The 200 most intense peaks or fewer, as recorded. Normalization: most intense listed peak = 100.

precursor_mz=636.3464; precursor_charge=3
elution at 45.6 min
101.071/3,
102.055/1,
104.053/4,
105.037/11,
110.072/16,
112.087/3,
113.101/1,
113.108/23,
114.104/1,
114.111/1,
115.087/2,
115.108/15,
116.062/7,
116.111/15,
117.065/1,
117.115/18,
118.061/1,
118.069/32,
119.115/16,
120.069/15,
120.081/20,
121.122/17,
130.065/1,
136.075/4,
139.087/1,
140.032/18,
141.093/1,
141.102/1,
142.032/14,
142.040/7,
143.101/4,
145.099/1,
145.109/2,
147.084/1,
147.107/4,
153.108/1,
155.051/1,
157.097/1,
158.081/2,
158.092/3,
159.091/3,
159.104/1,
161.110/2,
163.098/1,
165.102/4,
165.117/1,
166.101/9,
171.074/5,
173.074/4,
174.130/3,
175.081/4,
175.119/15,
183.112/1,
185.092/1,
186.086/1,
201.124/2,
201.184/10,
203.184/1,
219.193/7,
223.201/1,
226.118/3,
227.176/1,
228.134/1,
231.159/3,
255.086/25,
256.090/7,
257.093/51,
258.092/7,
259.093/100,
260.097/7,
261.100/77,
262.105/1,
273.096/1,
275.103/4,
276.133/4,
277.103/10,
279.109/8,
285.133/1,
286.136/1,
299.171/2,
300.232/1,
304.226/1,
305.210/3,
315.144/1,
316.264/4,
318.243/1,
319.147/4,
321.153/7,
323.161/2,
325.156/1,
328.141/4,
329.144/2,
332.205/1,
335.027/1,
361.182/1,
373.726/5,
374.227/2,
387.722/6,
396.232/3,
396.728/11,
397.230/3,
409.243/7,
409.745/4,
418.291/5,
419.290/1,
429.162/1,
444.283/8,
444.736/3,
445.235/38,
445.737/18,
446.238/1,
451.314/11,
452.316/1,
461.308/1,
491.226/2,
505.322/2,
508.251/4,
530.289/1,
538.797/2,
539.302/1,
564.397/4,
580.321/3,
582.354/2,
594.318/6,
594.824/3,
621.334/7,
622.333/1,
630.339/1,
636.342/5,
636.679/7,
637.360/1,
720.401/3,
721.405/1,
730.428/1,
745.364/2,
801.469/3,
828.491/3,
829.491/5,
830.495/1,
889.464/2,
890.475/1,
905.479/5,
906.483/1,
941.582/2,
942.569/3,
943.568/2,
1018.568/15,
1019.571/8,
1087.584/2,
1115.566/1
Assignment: [iTRAQ8plex]-RPSEN[Deamidated]LGQVLFGER (prob. 99%)
Modified residues: an iTRAQ 8-plex tag on the N-terminus and deamidation on N5; Cleavages seen: 10 of 13; Order taken from the database: P2-E4, G12-E13
Peak identities:
imm. Q 101.07
imm. E 102.06
imm. R-NH3 112.09
tag reporter 113.11
tag reporter 114.10
tag reporter 114.11
tag reporter 115.11
tag reporter 116.11
tag reporter 117.12
tag reporter 119.12
tag reporter 121.12
y(1)-NH3 158.09
y(1) 175.12
b(1)²⁺ 231.16
tag ion 305.21
y(3) 361.18
b(4)²⁺ 387.72
y(8)-NH3²⁺ 444.74
b(5)²⁺ 445.24
b(5)²⁺ isotope 445.74
b(5)²⁺ 2nd isotope 446.24
b(1) 461.31
y(4)-NH3 491.23
y(4) 508.25
b(7)²⁺ 530.29
b(8)²⁺ 594.32
b(8)²⁺ isotope 594.82
y(5) 621.33
y(5) isotope 622.33
parent-H2O³⁺ 630.34
parent³⁺ 636.34
parent³⁺ isotope 636.68
y(6) 720.40
y(6) isotope 721.41
b(5) 889.46
b(5) isotope 890.48
y(8) 905.48
y(8) isotope 906.48
y(9) 1018.57
y(9) isotope 1019.57

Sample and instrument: Proteolysis: trypsin. The mass spectrometer used for acquisition was Q Exactive.